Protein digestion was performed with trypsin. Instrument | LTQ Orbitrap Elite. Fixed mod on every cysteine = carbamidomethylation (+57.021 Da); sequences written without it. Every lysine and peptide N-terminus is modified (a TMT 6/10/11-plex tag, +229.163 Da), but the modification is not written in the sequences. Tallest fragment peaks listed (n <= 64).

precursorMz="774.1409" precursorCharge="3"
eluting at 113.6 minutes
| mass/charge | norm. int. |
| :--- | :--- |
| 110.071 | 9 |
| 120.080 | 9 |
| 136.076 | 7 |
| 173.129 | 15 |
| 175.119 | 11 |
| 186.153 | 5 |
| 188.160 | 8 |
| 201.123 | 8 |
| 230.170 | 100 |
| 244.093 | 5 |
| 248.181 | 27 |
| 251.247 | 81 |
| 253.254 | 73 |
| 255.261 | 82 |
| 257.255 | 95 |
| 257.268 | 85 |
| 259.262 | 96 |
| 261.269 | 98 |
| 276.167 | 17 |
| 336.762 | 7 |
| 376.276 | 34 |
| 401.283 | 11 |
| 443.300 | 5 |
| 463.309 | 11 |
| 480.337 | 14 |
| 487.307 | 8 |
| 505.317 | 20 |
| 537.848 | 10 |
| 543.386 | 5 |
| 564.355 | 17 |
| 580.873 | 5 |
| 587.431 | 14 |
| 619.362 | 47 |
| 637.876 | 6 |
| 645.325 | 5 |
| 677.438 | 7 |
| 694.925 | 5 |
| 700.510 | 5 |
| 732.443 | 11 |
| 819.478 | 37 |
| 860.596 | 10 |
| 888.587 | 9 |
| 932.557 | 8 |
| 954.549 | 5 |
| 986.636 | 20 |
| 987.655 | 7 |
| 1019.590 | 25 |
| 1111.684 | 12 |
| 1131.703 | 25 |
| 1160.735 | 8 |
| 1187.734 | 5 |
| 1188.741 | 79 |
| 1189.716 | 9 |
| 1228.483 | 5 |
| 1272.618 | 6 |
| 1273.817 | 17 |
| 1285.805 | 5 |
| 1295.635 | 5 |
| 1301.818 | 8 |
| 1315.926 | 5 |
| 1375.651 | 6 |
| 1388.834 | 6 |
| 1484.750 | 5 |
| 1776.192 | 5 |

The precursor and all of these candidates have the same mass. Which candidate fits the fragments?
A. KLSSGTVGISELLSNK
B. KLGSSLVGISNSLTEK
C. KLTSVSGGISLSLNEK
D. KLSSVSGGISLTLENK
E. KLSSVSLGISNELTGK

Result: C, KLTSVSGGISLSLNEK. Count the b and y ions that match: 11 for A, 4 for B, 19 for C, 5 for D and 3 for E.

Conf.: 0.99
Ions assigned: 376.276 y1; 505.317 y2; 619.362 y3; 732.443 y4; 819.478 y5; 932.557 y6; 1019.590 y7; 1189.716 y9; 587.431 b1; 700.510 b2; 401.283 b3++; 888.587 b4; 987.655 b5; 537.848 b6++; 1131.703 b7; 1188.741 b8; 1301.818 b9; 1388.834 b10; 694.925 b10++; 487.307 y2-H2O; 860.596 a4; 1160.735 a8; 1273.817 a9; 230.170 tag ion